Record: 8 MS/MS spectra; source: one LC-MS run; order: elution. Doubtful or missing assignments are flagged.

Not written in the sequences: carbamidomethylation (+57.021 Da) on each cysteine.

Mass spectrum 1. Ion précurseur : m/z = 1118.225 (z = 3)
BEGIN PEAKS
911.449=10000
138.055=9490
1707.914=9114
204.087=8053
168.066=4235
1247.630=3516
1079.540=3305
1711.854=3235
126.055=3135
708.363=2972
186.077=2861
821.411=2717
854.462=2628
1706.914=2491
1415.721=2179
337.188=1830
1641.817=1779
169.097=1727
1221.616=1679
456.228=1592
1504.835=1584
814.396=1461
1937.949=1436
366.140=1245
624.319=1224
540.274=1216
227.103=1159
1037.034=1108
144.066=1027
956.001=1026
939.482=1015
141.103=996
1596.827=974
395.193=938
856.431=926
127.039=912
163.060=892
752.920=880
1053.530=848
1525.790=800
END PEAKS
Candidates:
- AASTAAASAAPAKEEVVADPEPAPAPAPPPQESEK [0.60]
- something else [0.40]
Assigned peaks:
  814.396 y7
  911.449 y8
  456.228 y8(2+)
  1079.540 y10
  540.274 y10(2+)
  1247.630 y12
  624.319 y12(2+)
  1415.721 y14
  708.363 y14(2+)
  1641.817 y16
  821.411 y16(2+)
  1525.790 b17
  1596.827 b18
  1711.854 b19
  856.431 b19(2+)
  1937.949 b21
  1053.530 b23(2+)
  1221.616 b27(2+)
  141.103 internal AP-28
  169.097 internal AP
  227.103 internal PE
  337.188 internal PAPA
  395.193 internal PEPA

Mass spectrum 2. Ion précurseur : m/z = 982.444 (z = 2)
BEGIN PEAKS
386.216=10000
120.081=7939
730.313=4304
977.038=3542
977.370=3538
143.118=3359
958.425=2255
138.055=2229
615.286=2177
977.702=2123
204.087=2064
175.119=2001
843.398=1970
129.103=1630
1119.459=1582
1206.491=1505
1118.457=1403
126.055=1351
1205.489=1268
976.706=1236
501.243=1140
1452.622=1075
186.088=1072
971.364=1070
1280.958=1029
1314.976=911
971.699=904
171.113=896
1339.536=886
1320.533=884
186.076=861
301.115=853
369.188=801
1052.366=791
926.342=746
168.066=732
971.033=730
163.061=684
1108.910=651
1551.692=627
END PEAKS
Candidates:
- NADIVIEDGDTTEDTEAR [0.60]
- something else [0.40]
Assigned peaks:
  175.119 y1
  186.088 b2
  301.115 b3
  1320.533 y12-18

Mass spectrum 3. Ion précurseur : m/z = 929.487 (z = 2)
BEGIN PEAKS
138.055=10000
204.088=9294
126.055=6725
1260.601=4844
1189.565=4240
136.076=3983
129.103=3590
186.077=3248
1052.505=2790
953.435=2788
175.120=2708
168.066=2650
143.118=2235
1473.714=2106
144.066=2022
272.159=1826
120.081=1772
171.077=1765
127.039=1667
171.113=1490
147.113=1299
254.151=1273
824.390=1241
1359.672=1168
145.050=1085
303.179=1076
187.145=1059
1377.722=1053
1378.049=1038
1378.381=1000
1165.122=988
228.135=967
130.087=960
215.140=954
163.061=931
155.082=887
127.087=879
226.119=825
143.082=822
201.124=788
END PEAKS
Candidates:
- GITINVAHVEYQTEQR [0.99]
Calculated mass: 1856.9381 Da | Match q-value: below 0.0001
Assigned peaks:
  175.120 y1
  303.179 y2
  824.390 y6
  953.435 y7
  1052.505 y8
  1189.565 y9
  1260.601 y10
  1359.672 y11
  1473.714 y12
  171.113 b2
  272.159 b3
  254.151 b3-18
  143.118 a2
  136.076 imm(Y)

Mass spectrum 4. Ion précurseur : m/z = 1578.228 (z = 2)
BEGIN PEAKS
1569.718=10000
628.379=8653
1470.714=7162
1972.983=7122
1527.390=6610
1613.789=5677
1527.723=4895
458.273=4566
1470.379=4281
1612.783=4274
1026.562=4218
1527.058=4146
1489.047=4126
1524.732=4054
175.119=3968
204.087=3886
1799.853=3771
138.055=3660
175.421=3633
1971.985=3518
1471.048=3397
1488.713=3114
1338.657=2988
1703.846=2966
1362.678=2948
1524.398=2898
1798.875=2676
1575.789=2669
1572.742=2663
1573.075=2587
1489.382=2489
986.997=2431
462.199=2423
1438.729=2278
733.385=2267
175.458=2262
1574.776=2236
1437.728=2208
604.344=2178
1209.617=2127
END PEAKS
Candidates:
- ETESQTSEEYPTAGAHVETFEVEIQTSR [0.90]
Calculated mass: 3154.4215 Da | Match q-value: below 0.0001
Assigned peaks:
  175.119 y1
  604.344 y5
  733.385 y6
  1209.617 y10
  1338.657 y11
  1437.728 y12
  1574.776 y13
  1971.985 y18
  1569.718 p-17(2+)
  1438.729 y12 iso1
  1575.789 y13 iso1
  1972.983 y18 iso1

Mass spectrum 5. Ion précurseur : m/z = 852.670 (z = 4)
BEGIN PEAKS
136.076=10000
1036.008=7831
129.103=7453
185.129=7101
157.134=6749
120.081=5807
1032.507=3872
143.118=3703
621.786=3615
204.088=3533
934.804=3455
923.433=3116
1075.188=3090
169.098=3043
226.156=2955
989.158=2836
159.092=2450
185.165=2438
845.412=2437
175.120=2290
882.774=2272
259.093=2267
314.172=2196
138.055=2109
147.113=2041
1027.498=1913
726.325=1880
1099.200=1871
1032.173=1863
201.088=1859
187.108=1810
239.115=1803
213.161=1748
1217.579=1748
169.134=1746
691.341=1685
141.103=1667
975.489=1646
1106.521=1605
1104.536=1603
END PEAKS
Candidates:
- LAEEYGVIVTFDPKPVQDWNGSGAHTNFSTK [0.90]
Calculated mass: 3406.6470 Da | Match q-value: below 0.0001
Assigned peaks:
  147.113 y1
  1106.521 y11
  923.433 y17(2+)
  1036.008 y19(2+)
  1217.579 y22(2+)
  882.774 y24(3+)
  934.804 y26(3+)
  989.158 y27(3+)
  1032.173 y28(3+)
  1075.188 y29(3+)
  185.129 b2
  314.172 b3
  129.103 y1-18
  1027.498 y19-17(2+)
  157.134 a2
  185.165 internal VI-28
  201.088 internal AE
  213.161 internal VI
  226.156 internal PK
  239.115 internal HT
  259.093 internal EE
  120.081 imm(F)
  136.076 imm(Y)
  1032.507 y28(3+) iso1

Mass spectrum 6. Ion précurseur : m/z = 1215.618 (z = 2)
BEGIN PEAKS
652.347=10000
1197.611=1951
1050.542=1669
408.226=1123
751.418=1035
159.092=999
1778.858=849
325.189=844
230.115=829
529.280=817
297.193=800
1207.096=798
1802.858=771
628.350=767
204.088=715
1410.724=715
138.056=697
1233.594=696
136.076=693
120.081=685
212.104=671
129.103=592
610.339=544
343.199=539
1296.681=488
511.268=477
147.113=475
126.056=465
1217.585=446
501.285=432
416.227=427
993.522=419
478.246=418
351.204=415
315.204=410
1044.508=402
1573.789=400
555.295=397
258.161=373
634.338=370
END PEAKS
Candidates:
- AGTIWVNDYNVFGNQVPFGGFK [0.99]
Calculated mass: 2429.1804 Da | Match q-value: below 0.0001
Assigned peaks:
  147.113 y1
  351.204 y3
  408.226 y4
  555.295 y5
  652.347 y6
  751.418 y7
  993.522 y9
  1050.542 y10
  1197.611 y11
  1296.681 y12
  1410.724 y13
  1573.789 y14
  1802.858 y16
  1044.508 y18(2+)
  230.115 b3
  343.199 b4
  529.280 b5
  628.350 b6
  1233.594 b11
  1778.858 b16
  129.103 y1-18
  212.104 b3-18
  325.189 b4-18
  511.268 b5-18
  610.339 b6-18
  315.204 a4
  501.285 a5
  1207.096 p-17(2+)
  120.081 imm(F)
  136.076 imm(Y)
  159.092 imm(W)

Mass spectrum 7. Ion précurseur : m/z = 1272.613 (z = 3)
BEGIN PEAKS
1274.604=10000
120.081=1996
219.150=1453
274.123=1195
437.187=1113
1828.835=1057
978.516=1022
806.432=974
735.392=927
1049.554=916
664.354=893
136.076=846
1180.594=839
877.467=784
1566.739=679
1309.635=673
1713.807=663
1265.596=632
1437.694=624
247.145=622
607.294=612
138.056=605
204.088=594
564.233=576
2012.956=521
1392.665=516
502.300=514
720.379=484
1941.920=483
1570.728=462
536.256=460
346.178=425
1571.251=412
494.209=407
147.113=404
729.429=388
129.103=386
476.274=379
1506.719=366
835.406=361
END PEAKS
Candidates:
- FVDSDIKDLSTELCYHVELAEGCEYLNINQIK [0.60]
- something else [0.40]
Assigned peaks:
  147.113 y1
  502.300 y4
  729.429 y6
  247.145 b2
  564.233 b5
  129.103 y1-18
  219.150 a2
  120.081 imm(F)
  136.076 imm(Y)

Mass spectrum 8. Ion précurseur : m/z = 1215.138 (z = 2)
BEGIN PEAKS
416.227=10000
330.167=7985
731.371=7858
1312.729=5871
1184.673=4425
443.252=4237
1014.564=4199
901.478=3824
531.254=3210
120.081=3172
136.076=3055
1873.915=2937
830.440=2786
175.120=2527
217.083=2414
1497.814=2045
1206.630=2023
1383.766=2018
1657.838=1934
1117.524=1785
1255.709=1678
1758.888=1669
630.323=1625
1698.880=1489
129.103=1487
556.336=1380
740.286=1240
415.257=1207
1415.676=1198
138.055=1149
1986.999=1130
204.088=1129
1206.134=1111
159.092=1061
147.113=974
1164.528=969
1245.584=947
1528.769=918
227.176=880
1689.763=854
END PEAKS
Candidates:
- TDLIIDTCNAGAGILAVTVDGPSR [0.99]
Calculated mass: 2428.2268 Da | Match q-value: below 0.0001
Assigned peaks:
  175.120 y1
  416.227 y4
  531.254 y5
  630.323 y6
  731.371 y7
  830.440 y8
  901.478 y9
  1014.564 y10
  1184.673 y12
  1255.709 y13
  1312.729 y14
  1383.766 y15
  1497.814 y16
  1657.838 y17
  1758.888 y18
  1873.915 y19
  1986.999 y20
  217.083 b2
  330.167 b3
  443.252 b4
  556.336 b5
  1117.524 b10
  1245.584 b12
  1528.769 b15
  1698.880 b17
  415.257 a4
  227.176 internal LI

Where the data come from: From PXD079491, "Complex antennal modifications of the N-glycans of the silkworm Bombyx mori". The biological material was derived from Bombyx mori. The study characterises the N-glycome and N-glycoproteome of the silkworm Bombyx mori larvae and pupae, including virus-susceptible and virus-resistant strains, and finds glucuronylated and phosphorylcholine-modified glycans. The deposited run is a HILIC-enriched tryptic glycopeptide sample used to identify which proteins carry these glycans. The sample: extract: HILIC glycopeptide enrichment, trypsin in-solution digest. Proteins were proteolysed with trypsin. The peptide ions were fragmented by HCD; the mass spectrometer was Q Exactive HF.